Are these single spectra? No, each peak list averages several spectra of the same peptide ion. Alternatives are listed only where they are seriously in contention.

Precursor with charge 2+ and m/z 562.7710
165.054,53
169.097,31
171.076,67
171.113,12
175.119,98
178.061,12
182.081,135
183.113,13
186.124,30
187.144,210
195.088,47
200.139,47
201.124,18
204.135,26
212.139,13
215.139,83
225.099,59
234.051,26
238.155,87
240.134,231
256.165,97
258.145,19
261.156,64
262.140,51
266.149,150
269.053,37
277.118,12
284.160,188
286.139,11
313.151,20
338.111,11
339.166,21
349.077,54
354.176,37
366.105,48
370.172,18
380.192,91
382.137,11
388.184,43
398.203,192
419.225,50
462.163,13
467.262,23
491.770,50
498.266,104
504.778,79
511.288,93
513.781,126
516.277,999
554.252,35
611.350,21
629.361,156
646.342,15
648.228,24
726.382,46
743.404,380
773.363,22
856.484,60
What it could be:
1. S[+79.9663]TLNIPGTGGK (85%)
2. ST[+79.9663]LNIPGTGGK (15%)
Modifications: phosphorylation on S1
Calculated monoisotopic mass: 1123.5275 Da
Explained intensity: 63%
Order taken from the database: S1-T2, G7-T8, G10-K11
Fragment ions, taking the likeliest candidate:
- 171.076: b2-98
- 186.124: y2-18
- 187.144: internal TL-28
- 204.135: y2
- 215.139: internal TL
- 261.156: y3
- 269.053: b2
- 284.160: b3-98
- 313.151: internal PGTG
- 370.172: internal PGTGG
- 382.137: b3
- 398.203: b4-98
- 419.225: y5
- 498.266: y6-18
- 511.288: b5-98
- 513.781: parent-98^2
- 516.277: y6
- 554.252: parent-17^2
- 611.350: y7-18
- 629.361: y7
- 726.382: y8-17
- 743.404: y8
- 856.484: y9

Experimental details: Species: Escherichia coli. Peptide fragmentation: HCD.